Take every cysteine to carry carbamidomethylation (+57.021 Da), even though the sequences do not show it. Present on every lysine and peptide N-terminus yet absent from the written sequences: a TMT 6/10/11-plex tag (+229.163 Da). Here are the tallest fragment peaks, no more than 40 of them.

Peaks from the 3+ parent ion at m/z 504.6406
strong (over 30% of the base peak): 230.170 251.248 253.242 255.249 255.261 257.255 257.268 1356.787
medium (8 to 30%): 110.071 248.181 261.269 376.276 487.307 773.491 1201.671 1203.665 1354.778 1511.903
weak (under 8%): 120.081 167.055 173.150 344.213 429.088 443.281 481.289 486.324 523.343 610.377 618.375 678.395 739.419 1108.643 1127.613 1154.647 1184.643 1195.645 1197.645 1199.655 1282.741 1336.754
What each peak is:
ion	m/z
y1 +K	376.276
y2 +F	523.343
y3 +S	610.377
y4 +E	739.419
b3 +AKD	773.491
p	1511.903
imm. F	120.081
whole tag	230.170
Leading candidate: AKDESFK (90%)
Modified residues: only the fixed ones | Monoisotopic mass: 1510.8964 Da | Share of listed intensity explained: 14% | Protein: HIG1 hypoxia inducible domain family, member 2A (A0A3Q2FW22) | Protein's organism: Cyprinodon variegatus | Stretches of unproven order: A1-D3

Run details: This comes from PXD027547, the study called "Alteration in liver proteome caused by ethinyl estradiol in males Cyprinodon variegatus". Material from Cyprinodon variegatus was analysed. Sample details: run type: fraction series; material: liver; sex: male; TMT mix: 5 ethinyl estradiol 100 ng/L pools and 5 solvent control (DMSO) pools; time: 7 days exposure. enzyme=trypsin. The data come from LTQ Orbitrap Elite.